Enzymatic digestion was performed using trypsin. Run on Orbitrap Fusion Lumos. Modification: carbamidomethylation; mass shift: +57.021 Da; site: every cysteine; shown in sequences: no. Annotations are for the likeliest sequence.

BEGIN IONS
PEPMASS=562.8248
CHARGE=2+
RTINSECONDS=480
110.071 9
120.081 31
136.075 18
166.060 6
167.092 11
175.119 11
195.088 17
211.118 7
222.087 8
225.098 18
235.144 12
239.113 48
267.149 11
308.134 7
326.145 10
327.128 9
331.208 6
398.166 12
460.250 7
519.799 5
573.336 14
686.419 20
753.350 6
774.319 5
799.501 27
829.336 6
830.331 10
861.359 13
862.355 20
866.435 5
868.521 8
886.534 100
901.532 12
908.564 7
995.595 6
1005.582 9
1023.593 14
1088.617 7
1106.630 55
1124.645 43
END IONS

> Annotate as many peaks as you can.
y1 +R at 175.119; y3 +VG at 331.208; y4 +E at 460.250; y5 +L at 573.336; y6 +L at 686.419; y7 +L at 799.501; y8 +S at 886.534; y9 +H at 1023.593; b2 +TH at 239.113; b3 +S at 326.145; y8-H2O at 868.521; y9-H2O at 1005.582; b3-H2O at 308.134; a2 at 211.118; precursor at 1124.645; int. HS at 225.098; imm. H at 110.071

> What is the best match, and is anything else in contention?
1) THSLLLEVGR	confident

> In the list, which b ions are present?
b2 and b3.

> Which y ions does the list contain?
y1, y3, y4, y5, y6, y7, y8 and y9.